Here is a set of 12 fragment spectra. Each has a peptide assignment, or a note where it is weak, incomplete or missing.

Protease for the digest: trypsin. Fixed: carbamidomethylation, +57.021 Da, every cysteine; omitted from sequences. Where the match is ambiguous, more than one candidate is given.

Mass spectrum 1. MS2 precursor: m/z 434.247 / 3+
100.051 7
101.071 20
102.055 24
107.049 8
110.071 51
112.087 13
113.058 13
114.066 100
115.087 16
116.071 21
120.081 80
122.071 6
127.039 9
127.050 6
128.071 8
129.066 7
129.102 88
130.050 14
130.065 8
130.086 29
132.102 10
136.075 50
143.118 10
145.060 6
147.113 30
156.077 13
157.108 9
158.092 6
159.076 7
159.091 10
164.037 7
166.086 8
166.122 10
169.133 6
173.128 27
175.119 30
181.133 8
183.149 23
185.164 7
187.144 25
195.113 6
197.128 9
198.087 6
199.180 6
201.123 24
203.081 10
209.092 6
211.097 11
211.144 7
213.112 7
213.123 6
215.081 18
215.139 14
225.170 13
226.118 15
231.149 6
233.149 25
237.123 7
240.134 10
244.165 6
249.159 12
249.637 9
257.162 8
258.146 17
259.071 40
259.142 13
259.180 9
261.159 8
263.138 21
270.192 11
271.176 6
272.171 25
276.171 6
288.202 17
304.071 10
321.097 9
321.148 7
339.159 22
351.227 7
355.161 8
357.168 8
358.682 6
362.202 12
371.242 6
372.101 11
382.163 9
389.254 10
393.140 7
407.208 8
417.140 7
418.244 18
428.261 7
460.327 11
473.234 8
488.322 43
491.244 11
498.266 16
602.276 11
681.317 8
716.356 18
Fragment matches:
101.071	imm Q
102.055	imm E
120.081	imm F
129.102	y1-H2O
130.086	y1-NH3
147.113	y1
237.123	y4-H2O^2
257.162	y2-H2O
258.146	y2-NH3
259.142	b2-NH3
276.171	b2
355.161	internal PQE
358.682	y6^2
362.202	y3
371.242	b3-H2O
389.254	b3
407.208	y7^2
460.327	a4
473.234	y4-H2O
488.322	b4
491.244	y4
602.276	y5-NH3
716.356	y6
Candidate sequences:
1) KFLVPPQESQK: 99%
Calculated mass: 1299.7187 Da | Backbone bonds with an ion: 7 of 10 | Order not shown by the fragments: K1-F2, P6-Q7, S9-Q10

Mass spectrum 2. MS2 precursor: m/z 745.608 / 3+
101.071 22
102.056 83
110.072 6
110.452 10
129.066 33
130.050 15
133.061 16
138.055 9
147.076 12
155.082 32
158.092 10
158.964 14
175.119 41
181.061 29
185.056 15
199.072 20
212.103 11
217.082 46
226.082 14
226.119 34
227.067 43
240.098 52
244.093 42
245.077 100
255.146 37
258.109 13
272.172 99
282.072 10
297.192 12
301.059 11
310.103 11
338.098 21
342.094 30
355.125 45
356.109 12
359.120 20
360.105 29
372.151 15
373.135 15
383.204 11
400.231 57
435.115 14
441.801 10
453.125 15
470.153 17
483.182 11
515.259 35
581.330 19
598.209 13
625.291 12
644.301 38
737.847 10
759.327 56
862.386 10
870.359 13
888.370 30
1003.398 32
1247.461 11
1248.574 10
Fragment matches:
101.071	imm Q
102.056	a1
158.092	y1-NH3
175.119	y1
217.082	internal DE-CO
226.119	internal QP
227.067	internal DE-H2O
240.098	b2-H2O
244.093	internal QD
245.077	internal DE
255.146	y2-NH3
258.109	b2
272.172	y2
342.094	internal DED-H2O
355.125	b3-H2O
356.109	b3-NH3
359.120	internal DQD
360.105	internal DED
372.151	internal QDQ
373.135	b3
383.204	y3-NH3
400.231	y3
483.182	b4-H2O
515.259	y4
598.209	b5-H2O
644.301	y5
759.327	y6
870.359	y7-H2O
888.370	y7
1003.398	y8
1247.461	y10
Candidate sequences:
1) EQDQDQDEDEDEDEDQPR: 99%
Calculated mass: 2233.8003 Da | Backbone bonds with an ion: 11 of 17 | Order not shown by the fragments: E1-Q2, Q4-E8, D9-E10

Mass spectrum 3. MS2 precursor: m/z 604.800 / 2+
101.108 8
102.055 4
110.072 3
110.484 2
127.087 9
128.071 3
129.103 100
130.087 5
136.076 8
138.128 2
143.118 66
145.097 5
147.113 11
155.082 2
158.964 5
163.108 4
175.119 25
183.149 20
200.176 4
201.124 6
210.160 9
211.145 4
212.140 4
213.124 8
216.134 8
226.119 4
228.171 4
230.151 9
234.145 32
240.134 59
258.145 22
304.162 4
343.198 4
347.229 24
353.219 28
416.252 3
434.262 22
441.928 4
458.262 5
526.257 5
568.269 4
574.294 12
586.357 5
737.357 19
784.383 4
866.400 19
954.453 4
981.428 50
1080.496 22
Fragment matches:
101.108	a1
102.055	imm E
136.076	imm Y
175.119	y1
200.176	a2
210.160	b2-H2O
211.145	b2-NH3
228.171	b2
304.162	y2
343.198	b3
574.294	y5
737.357	y6
866.400	y7
981.428	y8
1080.496	y9
Candidate sequences:
1) KVDEYGNVER: 99%
Calculated mass: 1207.5833 Da | Backbone bonds with an ion: 7 of 9 | Order not shown by the fragments: G6-V8

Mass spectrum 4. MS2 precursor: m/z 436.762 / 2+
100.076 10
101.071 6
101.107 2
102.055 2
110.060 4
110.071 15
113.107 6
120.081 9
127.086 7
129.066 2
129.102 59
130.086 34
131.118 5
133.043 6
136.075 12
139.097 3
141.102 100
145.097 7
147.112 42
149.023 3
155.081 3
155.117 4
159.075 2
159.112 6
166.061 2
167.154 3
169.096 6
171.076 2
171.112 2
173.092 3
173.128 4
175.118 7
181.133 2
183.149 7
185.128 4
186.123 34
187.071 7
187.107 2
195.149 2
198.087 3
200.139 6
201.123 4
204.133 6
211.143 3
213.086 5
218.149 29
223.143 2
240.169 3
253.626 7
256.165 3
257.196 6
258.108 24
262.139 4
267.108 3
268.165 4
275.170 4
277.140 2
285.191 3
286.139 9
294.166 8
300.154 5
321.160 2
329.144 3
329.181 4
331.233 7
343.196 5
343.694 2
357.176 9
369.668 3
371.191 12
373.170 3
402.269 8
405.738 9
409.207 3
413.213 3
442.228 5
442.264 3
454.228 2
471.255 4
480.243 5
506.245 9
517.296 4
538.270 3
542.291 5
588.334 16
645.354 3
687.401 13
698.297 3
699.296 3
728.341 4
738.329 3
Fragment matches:
101.107	a1
102.055	imm E
129.102	y1-H2O
130.086	y1-NH3
147.112	y1
200.139	b2
201.123	y2-NH3
218.149	y2
331.233	y3
402.269	y4
454.228	b5-NH3
471.255	b5
542.291	b6
Candidate sequences:
1) KAAAEALAK: 98%
Calculated mass: 871.5127 Da | Backbone bonds with an ion: 5 of 8 | Order not shown by the fragments: K1-A2, A3-E5

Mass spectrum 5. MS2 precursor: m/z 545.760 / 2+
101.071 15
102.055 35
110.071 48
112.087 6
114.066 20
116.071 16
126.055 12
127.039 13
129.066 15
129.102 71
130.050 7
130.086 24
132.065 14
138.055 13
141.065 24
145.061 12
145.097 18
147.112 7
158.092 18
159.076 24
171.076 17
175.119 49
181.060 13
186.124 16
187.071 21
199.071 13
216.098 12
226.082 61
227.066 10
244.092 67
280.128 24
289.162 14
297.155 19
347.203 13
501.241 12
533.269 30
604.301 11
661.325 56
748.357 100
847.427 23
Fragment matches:
101.071	internal GA-CO
102.055	a1
112.087	imm R-NH3
129.066	internal GA
145.061	internal SG
158.092	y1-NH3
159.076	internal GE-CO
175.119	y1
187.071	internal GE
216.098	a2
226.082	b2-H2O
227.066	b2-NH3
244.092	b2
347.203	y3
533.269	y5
604.301	y6
661.325	y7
748.357	y8
847.427	y9
Candidate sequences:
1) ENVSGAGETAR: 99%
Calculated mass: 1089.5051 Da | Backbone bonds with an ion: 7 of 10 | Order not shown by the fragments: E1-N2, G7-E8, T9-A10

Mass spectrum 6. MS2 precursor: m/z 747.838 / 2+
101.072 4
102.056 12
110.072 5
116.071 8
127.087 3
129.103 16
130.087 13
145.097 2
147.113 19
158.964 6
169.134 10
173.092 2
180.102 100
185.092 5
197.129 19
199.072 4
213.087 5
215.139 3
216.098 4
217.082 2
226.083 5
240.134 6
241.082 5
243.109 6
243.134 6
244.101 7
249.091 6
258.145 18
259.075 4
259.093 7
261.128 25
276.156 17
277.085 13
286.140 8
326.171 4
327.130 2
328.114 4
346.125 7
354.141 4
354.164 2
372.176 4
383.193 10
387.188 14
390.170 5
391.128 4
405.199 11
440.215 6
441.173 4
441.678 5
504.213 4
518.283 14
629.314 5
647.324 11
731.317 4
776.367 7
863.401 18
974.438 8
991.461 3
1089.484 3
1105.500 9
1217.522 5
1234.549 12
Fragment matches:
101.072	imm Q
102.056	imm E
129.103	y1-H2O
130.087	y1-NH3
147.113	y1
197.129	b2-CH4SO
258.145	y2-H2O
261.128	b2
276.156	y2
326.171	b3-CH4SO
328.114	internal SEE-H2O
346.125	internal SEE
354.164	internal EEL-H2O
372.176	internal EEL
387.188	y3-H2O
390.170	b3
391.128	internal M(ox)EN
405.199	y3
440.215	b4-CH4SO
504.213	b4
518.283	y4
629.314	y5-H2O
647.324	y5
776.367	y6
863.401	y7
974.438	y8-NH3
991.461	y8
1105.500	y9
1217.522	y10-NH3
1234.549	y10
Candidate sequences:
1) IM(ox)ENQSEELEEK: 99%
Calculated mass: 1493.6556 Da | Backbone bonds with an ion: 10 of 11 | Order not shown by the fragments: I1-M2

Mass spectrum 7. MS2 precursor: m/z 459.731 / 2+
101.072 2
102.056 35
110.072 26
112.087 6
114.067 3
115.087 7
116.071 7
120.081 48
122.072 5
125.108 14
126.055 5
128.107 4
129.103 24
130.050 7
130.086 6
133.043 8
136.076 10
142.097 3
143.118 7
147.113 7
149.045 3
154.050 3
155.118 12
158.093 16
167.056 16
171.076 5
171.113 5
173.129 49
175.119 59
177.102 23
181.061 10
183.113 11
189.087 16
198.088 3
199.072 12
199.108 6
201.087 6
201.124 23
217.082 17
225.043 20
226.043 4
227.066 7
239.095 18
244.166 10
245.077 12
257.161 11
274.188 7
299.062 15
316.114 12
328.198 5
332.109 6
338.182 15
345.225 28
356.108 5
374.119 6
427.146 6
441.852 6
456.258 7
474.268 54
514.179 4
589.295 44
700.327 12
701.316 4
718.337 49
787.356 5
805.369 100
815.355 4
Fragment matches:
102.056	imm E
112.087	imm R-NH3
143.118	internal AV-CO
158.093	y1-NH3
171.113	internal AV
173.129	a2
175.119	y1
183.113	b2-H2O
189.087	internal SE-CO
199.072	internal SE-H2O
201.087	internal EA
201.124	b2
217.082	internal SE
227.066	internal ED-H2O
245.077	internal ED
257.161	y2-NH3
274.188	y2
316.114	internal DEA
328.198	y3-NH3
332.109	internal SED
345.225	y3
356.108	internal EDE-H2O
374.119	internal EDE
456.258	y4-H2O
474.268	y4
589.295	y5
700.327	y6-H2O
701.316	y6-NH3
718.337	y6
787.356	y7-H2O
805.369	y7
Candidate sequences:
1) LSEDEAVR: 99%
Calculated mass: 917.4454 Da | Backbone bonds with an ion: 7 of 7 | Order not shown by the fragments: none

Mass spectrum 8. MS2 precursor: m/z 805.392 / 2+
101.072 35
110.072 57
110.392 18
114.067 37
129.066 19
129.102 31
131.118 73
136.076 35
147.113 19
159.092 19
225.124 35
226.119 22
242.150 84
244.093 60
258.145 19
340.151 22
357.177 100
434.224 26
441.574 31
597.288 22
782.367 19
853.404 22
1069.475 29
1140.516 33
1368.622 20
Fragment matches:
101.072	imm Q
129.066	internal AG
129.102	y1-H2O
136.076	imm Y
147.113	y1
225.124	b2-NH3
242.150	b2
244.093	internal QD
258.145	y2-H2O
340.151	b3-NH3
357.177	b3
434.224	y4
597.288	y5
782.367	y7
853.404	y8
1069.475	y10
1140.516	y11
1368.622	y13
Candidate sequences:
1) LQDIASEAGQYSAEK: 99%
Calculated mass: 1608.7631 Da | Backbone bonds with an ion: 9 of 14 | Order not shown by the fragments: L1-Q2, S6-E7, G9-Q10, S12-E14

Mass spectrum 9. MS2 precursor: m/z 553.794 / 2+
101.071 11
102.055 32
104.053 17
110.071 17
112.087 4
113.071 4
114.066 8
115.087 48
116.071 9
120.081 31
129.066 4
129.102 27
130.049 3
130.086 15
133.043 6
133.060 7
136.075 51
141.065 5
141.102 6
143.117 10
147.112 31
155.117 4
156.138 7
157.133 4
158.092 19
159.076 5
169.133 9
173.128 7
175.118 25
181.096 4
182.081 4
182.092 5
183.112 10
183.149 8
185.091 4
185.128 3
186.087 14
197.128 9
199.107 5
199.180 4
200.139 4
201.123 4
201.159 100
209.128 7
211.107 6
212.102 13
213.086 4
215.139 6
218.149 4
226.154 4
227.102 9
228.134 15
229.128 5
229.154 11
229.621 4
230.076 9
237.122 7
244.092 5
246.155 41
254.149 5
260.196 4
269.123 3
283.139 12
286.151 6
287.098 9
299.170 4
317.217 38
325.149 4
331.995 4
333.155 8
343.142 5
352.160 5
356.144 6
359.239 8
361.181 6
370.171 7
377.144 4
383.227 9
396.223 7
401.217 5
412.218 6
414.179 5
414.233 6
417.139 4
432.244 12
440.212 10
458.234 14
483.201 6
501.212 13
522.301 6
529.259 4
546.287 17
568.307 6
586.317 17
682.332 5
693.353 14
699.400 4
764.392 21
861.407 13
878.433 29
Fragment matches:
101.071	imm Q
120.081	imm F
129.102	y1-H2O
130.086	y1-NH3
143.117	a2
147.112	y1
200.139	a3
228.134	b3
229.154	y2-NH3
396.223	b5-H2O
414.233	b5
529.259	y5-NH3
546.287	y5
693.353	y6
861.407	b9
Candidate sequences:
1) LGGVSFGQDVK: 70%
2) something unlisted: 30%

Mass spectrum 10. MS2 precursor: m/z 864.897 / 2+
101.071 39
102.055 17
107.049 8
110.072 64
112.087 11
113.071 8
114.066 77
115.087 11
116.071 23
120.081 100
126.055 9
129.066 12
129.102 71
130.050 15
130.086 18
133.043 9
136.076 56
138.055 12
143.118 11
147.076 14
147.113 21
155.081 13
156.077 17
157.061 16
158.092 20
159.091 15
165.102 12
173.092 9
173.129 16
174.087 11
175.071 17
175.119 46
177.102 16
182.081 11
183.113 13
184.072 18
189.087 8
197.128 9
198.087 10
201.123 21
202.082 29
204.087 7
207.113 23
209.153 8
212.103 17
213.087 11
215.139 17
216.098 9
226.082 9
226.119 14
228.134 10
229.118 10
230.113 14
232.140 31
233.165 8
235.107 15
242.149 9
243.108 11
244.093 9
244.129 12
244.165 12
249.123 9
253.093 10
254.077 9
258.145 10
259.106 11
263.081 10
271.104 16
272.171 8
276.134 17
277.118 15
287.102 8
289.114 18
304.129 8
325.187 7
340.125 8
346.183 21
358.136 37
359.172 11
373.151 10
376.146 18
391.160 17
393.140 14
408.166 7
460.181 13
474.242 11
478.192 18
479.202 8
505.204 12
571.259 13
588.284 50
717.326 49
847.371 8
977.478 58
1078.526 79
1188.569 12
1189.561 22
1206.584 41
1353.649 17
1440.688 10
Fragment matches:
101.071	imm Q
102.055	imm E
112.087	imm R-NH3
120.081	imm F
147.076	a2
157.061	b2-H2O
158.092	y1-NH3
175.071	b2
175.119	y1
232.140	y2
271.104	b3-H2O
289.114	b3
346.183	y3
358.136	b4-H2O
373.151	internal FEN-H2O
376.146	b4
391.160	internal FEN
474.242	y4
505.204	b5-H2O
571.259	y5-NH3
588.284	y5
717.326	y6
847.371	y7-NH3
977.478	y8
1078.526	y9
1188.569	y10-H2O
1189.561	y10-NH3
1206.584	y10
1353.649	y11
1440.688	y12
Candidate sequences:
1) SSNSFQTLFENQNGR: 99%
Calculated mass: 1727.7863 Da | Backbone bonds with an ion: 12 of 14 | Order not shown by the fragments: L8-F9

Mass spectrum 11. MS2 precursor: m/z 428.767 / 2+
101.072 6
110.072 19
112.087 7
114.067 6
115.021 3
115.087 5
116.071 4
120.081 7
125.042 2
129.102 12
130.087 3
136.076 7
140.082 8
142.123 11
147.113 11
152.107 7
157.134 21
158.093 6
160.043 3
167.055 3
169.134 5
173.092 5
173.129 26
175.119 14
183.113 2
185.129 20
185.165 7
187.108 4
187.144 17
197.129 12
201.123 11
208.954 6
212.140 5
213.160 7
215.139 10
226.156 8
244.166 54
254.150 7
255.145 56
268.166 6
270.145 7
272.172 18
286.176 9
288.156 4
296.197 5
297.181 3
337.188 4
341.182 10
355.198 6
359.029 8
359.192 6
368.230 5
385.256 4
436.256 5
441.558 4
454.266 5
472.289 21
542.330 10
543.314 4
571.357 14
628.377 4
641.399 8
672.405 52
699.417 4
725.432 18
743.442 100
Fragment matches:
112.087	imm R-NH3
158.093	y1-NH3
173.129	a2
175.119	y1
183.113	b2-H2O
201.123	b2
255.145	y2-NH3
272.172	y2
296.197	b3-H2O
359.192	internal SIAS
368.230	y3-NH3
385.256	y3
454.266	b5-H2O
472.289	y4
725.432	y7-H2O
743.442	y7
Candidate sequences:
1) LSIASIPR: 98%
Calculated mass: 855.5178 Da | Backbone bonds with an ion: 6 of 7 | Order not shown by the fragments: I3-A4

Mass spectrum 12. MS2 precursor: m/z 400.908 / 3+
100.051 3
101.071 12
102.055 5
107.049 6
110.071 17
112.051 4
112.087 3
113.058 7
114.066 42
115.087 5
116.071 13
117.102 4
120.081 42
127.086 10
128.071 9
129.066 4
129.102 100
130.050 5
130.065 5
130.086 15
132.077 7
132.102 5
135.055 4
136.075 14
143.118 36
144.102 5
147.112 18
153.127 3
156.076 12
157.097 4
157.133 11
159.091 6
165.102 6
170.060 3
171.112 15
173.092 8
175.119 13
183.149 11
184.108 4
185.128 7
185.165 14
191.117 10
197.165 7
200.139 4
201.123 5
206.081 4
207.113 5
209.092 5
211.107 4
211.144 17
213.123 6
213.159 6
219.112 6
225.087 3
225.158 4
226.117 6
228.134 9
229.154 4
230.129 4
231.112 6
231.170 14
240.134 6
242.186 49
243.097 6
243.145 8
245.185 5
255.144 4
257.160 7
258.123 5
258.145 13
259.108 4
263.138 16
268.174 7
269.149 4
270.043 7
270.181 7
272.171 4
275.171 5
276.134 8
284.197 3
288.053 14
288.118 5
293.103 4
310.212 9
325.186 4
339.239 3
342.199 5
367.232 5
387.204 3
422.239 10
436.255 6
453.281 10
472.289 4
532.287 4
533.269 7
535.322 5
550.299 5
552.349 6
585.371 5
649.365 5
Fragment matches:
101.071	imm Q
120.081	imm F
129.102	y1-H2O
130.086	y1-NH3
147.112	y1
226.117	b2-NH3
243.145	b2
257.160	y2-H2O
258.145	y2-NH3
275.171	y2
325.186	y5^2
422.239	y3
436.255	b4-NH3
453.281	b4
532.287	y4-H2O
533.269	y4-NH3
535.322	b5-NH3
550.299	y4
552.349	b5
649.365	y5
Candidate sequences:
1) NKPLVVQFQK: 98%
Calculated mass: 1199.7026 Da | Backbone bonds with an ion: 7 of 9 | Order not shown by the fragments: N1-K2, P3-L4